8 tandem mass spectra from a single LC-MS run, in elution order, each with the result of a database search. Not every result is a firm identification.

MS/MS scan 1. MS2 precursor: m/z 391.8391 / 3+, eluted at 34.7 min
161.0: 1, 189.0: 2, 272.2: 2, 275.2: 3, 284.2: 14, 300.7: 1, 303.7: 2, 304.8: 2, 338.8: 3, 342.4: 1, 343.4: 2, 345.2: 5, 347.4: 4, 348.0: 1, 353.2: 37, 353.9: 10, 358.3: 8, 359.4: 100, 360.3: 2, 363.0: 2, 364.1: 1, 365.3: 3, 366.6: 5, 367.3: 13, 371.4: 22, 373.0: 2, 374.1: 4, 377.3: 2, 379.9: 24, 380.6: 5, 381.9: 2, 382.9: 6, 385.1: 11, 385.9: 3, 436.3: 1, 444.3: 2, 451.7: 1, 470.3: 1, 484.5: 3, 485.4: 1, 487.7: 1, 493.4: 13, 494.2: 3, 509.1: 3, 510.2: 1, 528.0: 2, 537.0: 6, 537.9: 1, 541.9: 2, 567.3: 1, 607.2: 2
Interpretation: TSNHS(+79.97)PPTPR (prob. 0.98)
Residues whose order the peaks leave open: N3-S5, P6-R10
Marked peaks: 284.2 [y5++] | 303.7 [b6-H3PO4++] | 358.3 [y9+++] | 359.4 [precursor-H3PO4+++] | 444.3 [y8-H3PO4++] | 493.4 [y8++] | 537.0 [y9++]

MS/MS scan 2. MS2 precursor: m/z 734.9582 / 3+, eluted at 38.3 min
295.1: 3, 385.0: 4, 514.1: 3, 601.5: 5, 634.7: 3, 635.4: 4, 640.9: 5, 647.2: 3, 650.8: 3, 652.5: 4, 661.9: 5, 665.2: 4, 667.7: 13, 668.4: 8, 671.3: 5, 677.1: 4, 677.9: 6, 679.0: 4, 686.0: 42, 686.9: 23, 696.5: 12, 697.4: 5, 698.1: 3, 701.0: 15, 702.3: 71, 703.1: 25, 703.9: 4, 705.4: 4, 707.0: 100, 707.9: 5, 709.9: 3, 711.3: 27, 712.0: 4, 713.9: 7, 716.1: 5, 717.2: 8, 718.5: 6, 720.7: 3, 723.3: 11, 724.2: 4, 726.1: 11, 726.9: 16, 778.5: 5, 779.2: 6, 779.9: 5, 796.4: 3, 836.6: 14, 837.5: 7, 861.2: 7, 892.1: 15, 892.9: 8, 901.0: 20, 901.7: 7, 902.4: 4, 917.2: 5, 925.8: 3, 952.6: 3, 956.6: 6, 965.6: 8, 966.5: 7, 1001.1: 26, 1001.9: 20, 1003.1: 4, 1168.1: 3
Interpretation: SDAEEDGVTGSQDEEDS(+79.97)KPK (prob. 0.45); alternatively SDAEEDGVTGS(+79.97)QDEEDSKPK (prob. 0.35); alternatively SDAEEDGVT(+79.97)GSQDEEDSKPK (prob. 0.10)
The peaks do not settle the modification site.
Marked peaks (top candidate): 647.2 [b6] | 667.7 [y18+++] | 701.0 [y12++] | 702.3 [precursor-H3PO4+++] | 711.3 [b14++] | 836.6 [y15++] | 892.1 [y16-H2O++] | 901.0 [y16++] | 965.6 [y17++] | 1001.1 [y18++]

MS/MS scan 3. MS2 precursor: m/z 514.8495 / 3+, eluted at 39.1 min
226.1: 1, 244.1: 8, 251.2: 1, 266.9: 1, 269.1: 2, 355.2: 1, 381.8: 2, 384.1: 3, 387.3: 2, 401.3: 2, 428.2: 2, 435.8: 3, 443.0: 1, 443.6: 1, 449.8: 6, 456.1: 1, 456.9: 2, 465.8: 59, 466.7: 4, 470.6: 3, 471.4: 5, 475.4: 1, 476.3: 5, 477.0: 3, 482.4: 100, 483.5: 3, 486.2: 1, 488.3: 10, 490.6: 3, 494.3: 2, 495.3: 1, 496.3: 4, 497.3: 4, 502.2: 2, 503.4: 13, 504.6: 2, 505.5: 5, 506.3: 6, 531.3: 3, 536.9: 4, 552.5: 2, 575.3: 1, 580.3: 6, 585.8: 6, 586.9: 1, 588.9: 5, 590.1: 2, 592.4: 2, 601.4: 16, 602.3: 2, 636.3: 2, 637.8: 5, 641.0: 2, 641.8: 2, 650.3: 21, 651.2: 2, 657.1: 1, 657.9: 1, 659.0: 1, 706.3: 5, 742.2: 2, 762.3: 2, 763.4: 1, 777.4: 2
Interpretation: MHDS(+79.97)HLS(+79.97)SDEPK (prob. 0.90); alternatively MHDS(+79.97)HLSS(+79.97)DEPK (prob. 0.05)
The peaks do not settle the modification site.
Residues whose order the peaks leave open: S4-S8, P11-K12
Marked peaks (top candidate): 244.1 [y2] | 269.1 [b2] | 384.1 [b3] | 435.8 [b7-H3PO4++] | 482.4 [precursor-H3PO4+++] | 488.3 [y4] | 531.3 [y9-H3PO4++] | 536.9 [b9-H3PO4++] | 580.3 [y9++] | 585.8 [b9++] | 588.9 [y10-H3PO4++] | 601.4 [b10-H3PO4++] | 637.8 [y10++] | 650.3 [b10++] | 706.3 [y11++]

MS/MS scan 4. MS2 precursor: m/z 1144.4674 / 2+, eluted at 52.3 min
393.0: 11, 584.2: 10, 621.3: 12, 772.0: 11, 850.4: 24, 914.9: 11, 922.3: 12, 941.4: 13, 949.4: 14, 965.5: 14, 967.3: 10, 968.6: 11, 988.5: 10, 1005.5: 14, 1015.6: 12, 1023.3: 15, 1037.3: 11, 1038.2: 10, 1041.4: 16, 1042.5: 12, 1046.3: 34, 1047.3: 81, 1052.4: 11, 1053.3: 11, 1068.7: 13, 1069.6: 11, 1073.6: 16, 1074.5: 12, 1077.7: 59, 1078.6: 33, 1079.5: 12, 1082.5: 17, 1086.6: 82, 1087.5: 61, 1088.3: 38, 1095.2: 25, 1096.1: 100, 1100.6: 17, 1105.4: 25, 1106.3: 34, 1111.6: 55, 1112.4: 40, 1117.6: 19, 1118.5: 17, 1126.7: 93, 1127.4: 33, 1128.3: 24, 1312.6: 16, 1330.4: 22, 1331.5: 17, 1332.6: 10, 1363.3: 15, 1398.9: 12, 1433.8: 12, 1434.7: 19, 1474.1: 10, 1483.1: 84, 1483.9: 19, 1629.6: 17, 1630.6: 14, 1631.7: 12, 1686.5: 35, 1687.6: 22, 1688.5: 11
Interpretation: EENQTGPTTT(+79.97)PSDTQDLDMK (prob. 0.70); alternatively EENQTGPTTTPS(+79.97)DTQDLDMK (prob. 0.15)
The peaks do not settle the modification site.
Marked peaks (top candidate): 393.0 [y3] | 584.2 [b5-H2O] | 621.3 [y5] | 850.4 [y7] | 941.4 [b9-NH3] | 965.5 [y8] | 1015.6 [y18++] | 1041.4 [b10-H3PO4] | 1042.5 [b10-H3PO4 iso1] | 1052.4 [y9] | 1330.4 [y11] | 1331.5 [y11 iso1] | 1434.7 [y13-H3PO4] | 1629.6 [y14] | 1630.6 [y14 iso1] | 1686.5 [y15] | 1687.6 [y15 iso1]

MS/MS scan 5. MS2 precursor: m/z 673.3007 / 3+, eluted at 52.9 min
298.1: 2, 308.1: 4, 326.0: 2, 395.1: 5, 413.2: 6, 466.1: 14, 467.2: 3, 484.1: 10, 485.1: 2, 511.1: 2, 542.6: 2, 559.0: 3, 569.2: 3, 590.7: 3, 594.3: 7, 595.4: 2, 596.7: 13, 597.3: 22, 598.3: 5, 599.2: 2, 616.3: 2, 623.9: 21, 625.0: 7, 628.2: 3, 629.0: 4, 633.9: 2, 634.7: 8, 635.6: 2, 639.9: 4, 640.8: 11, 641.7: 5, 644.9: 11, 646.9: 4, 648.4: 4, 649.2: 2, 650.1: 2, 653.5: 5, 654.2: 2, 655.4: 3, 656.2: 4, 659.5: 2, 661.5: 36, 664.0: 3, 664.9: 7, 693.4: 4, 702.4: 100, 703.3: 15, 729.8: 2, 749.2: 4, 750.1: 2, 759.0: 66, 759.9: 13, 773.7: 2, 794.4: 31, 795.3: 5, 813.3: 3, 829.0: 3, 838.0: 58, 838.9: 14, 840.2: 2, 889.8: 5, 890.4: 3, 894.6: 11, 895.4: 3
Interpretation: ETISAIDTS(+79.97)PKENT(+79.97)PVR (prob. 0.95)
Residues whose order the peaks leave open: E1-T2, S9-R17
Marked peaks: 484.1 [b5-H2O] | 485.1 [b5-H2O iso1] | 594.3 [y9++] | 596.7 [y15+++] | 597.3 [b6-H2O] | 598.3 [b6-H2O iso1] | 640.8 [precursor-H3PO4+++] | 644.9 [y10++] | 702.4 [y11++] | 759.0 [y12++] | 794.4 [y13++] | 838.0 [y14++] | 894.6 [y15++]

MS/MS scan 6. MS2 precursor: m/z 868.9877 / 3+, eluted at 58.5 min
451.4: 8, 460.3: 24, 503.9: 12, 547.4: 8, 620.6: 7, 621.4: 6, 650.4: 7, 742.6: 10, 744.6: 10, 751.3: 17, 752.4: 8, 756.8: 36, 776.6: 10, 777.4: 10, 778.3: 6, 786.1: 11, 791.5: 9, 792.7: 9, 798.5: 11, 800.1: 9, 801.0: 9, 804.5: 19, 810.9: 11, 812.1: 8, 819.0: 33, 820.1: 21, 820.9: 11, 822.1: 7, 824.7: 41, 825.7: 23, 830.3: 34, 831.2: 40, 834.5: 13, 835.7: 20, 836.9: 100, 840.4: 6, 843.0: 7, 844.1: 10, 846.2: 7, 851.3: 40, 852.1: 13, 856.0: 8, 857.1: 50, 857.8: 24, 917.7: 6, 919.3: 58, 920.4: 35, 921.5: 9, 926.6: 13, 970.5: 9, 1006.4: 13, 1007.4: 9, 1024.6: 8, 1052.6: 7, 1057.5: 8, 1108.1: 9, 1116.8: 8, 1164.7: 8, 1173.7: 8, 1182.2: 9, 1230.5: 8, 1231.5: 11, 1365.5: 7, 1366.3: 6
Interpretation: ETC(+57.02)S(+79.97)PVS(+79.97)EGEEFSSPATNTC(+57.02)GAK (prob. 0.70); alternatively ET(+79.97)C(+57.02)S(+79.97)PVSEGEEFSSPATNTC(+57.02)GAK (prob. 0.20); alternatively ET(+79.97)C(+57.02)SPVS(+79.97)EGEEFSSPATNTC(+57.02)GAK (prob. 0.05)
The peaks do not settle the modification site.
Marked peaks (top candidate): 460.3 [y9++ or b4-H3PO4] | 503.9 [y10++] | 547.4 [y11++] | 620.6 [y12++] | 650.4 [y6] | 751.3 [y7] | 752.4 [y7 iso1] | 756.8 [b12++] | 791.5 [b13-H2O++] | 800.1 [b13++] | 843.0 [y16++] | 844.1 [b14++] | 919.3 [y9] | 920.4 [y9 iso1] | 926.6 [y17++] | 1006.4 [y10] | 1007.4 [y10 iso1] | 1024.6 [y19++] | 1108.1 [y20++] | 1116.8 [b20-H3PO4++] | 1365.5 [b11] | 1366.3 [b11 iso1]

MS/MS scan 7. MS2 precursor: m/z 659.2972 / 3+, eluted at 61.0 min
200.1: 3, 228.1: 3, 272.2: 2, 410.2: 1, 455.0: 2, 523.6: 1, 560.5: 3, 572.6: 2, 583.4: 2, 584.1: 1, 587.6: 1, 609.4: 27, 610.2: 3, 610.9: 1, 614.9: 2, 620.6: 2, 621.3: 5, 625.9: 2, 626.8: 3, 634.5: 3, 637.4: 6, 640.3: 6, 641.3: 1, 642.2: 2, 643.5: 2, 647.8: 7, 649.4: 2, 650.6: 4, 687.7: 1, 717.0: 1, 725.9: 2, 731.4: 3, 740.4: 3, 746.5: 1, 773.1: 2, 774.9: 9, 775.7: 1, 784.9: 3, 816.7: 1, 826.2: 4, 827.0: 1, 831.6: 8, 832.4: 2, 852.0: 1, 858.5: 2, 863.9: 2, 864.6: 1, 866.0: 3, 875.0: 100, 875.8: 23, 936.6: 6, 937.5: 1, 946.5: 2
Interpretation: NISLSS(+79.97)EEEAEGLAGHPR (prob. 0.70); alternatively NISLS(+79.97)SEEEAEGLAGHPR (prob. 0.25)
The peaks do not settle the modification site.
Marked peaks (top candidate): 200.1 [a2] | 228.1 [b2] | 272.2 [y2] | 647.8 [y12++] | 725.9 [y14-H3PO4++] | 731.4 [y13++] | 774.9 [y14++] | 826.2 [y16-H3PO4++] | 831.6 [y15++] | 866.0 [y16-H2O++] | 875.0 [y16++]

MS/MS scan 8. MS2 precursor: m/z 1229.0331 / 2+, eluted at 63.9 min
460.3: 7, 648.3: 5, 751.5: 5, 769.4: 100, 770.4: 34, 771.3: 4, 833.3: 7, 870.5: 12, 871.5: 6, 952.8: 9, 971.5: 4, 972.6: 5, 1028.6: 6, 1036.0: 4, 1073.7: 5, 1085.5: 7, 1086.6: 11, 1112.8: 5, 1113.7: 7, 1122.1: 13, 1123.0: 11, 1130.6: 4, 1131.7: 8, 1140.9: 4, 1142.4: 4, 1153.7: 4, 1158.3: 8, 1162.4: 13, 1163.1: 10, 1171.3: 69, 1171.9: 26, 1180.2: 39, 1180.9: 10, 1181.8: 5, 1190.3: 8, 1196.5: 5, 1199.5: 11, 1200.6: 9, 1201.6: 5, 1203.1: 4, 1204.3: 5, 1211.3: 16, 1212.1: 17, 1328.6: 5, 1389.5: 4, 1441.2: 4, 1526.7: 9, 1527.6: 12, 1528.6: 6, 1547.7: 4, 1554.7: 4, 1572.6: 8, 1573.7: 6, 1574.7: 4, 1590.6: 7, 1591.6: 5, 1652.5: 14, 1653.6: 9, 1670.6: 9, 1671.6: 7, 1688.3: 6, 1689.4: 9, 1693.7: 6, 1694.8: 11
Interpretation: DVATS(+79.97)PIS(+79.97)PTENNTTPPDALTR (prob. 0.90)
Residues whose order the peaks leave open: P6-I7, P9-T10, P16-D18, A19-R22
Marked peaks: 460.3 [y4] | 751.5 [y7-H2O] | 769.4 [y7] | 770.4 [y7 iso1] | 833.3 [b8-H3PO4] | 870.5 [y8] | 871.5 [y8 iso1] | 952.8 [y17++] | 971.5 [y9] | 1036.0 [y18++] | 1085.5 [y10] | 1086.6 [y19++] | 1122.1 [y20++] | 1162.4 [y21-H2O++] | 1171.3 [y21++] | 1180.2 [precursor-H3PO4++] | 1199.5 [y11] | 1200.6 [y11 iso1] | 1328.6 [y12] | 1526.7 [y14] | 1590.6 [b15-H3PO4] | 1591.6 [b15-H3PO4 iso1] | 1670.6 [b15-H2O] | 1693.7 [y15]

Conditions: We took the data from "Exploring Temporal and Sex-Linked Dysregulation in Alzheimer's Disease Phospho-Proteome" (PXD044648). This one is from Mus musculus. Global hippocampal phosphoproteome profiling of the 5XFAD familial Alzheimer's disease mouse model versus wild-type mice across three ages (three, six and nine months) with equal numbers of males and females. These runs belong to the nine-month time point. Experimental condition: material: hippocampus; time: 9 months of age; extract: TiO2-enriched phosphopeptides. Digestion protease: trypsin. Fragmentation: CID; instrument: LTQ Orbitrap Elite. Low-resolution MS/MS; allow 0.5 m/z on fragment masses.